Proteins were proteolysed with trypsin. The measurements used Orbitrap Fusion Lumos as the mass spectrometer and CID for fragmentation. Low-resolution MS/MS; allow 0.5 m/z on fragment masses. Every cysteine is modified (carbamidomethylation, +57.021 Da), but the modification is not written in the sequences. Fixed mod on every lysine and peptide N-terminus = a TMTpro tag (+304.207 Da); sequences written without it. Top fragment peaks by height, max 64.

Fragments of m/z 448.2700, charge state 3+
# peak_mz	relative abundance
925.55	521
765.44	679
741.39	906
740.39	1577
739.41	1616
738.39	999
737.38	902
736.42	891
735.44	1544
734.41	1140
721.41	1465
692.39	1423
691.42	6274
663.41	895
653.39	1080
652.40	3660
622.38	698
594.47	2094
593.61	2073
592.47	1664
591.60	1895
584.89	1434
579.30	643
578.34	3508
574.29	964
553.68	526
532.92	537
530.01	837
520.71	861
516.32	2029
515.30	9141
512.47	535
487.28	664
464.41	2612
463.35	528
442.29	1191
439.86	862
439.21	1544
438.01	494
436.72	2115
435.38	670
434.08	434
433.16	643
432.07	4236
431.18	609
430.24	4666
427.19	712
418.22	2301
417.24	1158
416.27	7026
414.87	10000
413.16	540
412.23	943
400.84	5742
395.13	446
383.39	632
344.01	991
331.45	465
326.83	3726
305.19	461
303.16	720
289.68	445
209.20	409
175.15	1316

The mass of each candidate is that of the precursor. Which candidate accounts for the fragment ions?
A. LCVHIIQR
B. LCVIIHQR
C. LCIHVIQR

C fits best. Matching b and y ions: 12 for A, 12 for B and 17 for C.

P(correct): 99%
Fragment annotation: 175.15 [y1], 303.16 [y2], 326.83 [y5²⁺], 383.39 [y6²⁺], 414.87 [b4²⁺], 416.27 [y3], 417.24 [y3 iso1], 418.22 [b1], 442.29 [p-H2O³⁺], 463.35 [y7²⁺], 464.41 [b5²⁺], 515.30 [y4], 516.32 [y4 iso1], 520.71 [b6²⁺], 578.34 [b2], 579.30 [b2 iso1], 584.89 [b7²⁺], 652.40 [y5], 653.39 [y5 iso1], 663.41 [a3], 691.42 [b3], 692.39 [b3 iso1], 765.44 [y6], 925.55 [y7]